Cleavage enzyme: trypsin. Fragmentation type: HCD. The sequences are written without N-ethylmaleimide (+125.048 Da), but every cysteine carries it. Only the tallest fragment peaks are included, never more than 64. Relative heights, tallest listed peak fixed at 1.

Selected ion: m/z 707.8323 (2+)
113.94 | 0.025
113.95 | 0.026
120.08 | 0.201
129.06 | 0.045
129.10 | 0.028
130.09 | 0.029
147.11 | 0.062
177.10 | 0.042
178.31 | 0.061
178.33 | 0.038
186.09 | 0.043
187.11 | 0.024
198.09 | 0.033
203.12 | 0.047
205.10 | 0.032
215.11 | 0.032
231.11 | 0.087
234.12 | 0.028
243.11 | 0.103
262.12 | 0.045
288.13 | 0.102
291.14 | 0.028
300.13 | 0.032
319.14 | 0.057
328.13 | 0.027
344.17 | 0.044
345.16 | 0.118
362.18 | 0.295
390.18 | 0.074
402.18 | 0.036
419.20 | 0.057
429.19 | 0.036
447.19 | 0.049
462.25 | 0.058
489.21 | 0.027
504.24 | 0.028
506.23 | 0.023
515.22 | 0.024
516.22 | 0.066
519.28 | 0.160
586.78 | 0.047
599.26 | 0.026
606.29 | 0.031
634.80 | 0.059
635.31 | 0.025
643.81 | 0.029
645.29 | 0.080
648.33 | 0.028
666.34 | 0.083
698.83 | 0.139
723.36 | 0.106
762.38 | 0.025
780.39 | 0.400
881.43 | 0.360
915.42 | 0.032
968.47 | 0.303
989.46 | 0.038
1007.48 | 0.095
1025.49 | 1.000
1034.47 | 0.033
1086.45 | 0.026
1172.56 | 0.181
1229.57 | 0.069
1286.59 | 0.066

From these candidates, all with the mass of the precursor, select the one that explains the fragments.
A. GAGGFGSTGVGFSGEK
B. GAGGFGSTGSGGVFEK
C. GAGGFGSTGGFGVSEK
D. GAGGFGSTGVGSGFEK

GAGGFGSTGGFGVSEK, option C.

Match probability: 99%
Assigned peaks: immonium F = 120.08 | b_2 = 129.06 | y_1-18 = 129.10 | y_1-17 = 130.09 | y_1 = 147.11 | internal GF-28 = 177.10 | b_3 = 186.09 | internal VS = 187.11 | internal GF = 205.10 | a_4 = 215.11 | b_4 = 243.11 | internal GGF = 262.12 | internal GGFG = 319.14 | a_5 = 362.18 | b_5 = 390.18 | a_6 = 419.20 | b_6-18 = 429.19 | b_6 = 447.19 | y_11-18^2+ = 504.24 | b_7-18 = 516.22 | y_5 = 519.28 | y_12^2+ = 586.78 | y_13-18^2+ = 606.29 | y_14-18^2+ = 634.80 | y_14^2+ = 643.81 | y_6-18 = 648.33 | y_6 = 666.34 | prec-18^2+ = 698.83 | y_7 = 723.36 | y_8-18 = 762.38 | y_8 = 780.39 | y_9 = 881.43 | y_10 = 968.47 | y_11-18 = 1007.48 | y_11 = 1025.49 | b_13-18 = 1034.47 | y_12 = 1172.56 | y_13 = 1229.57 | y_14 = 1286.59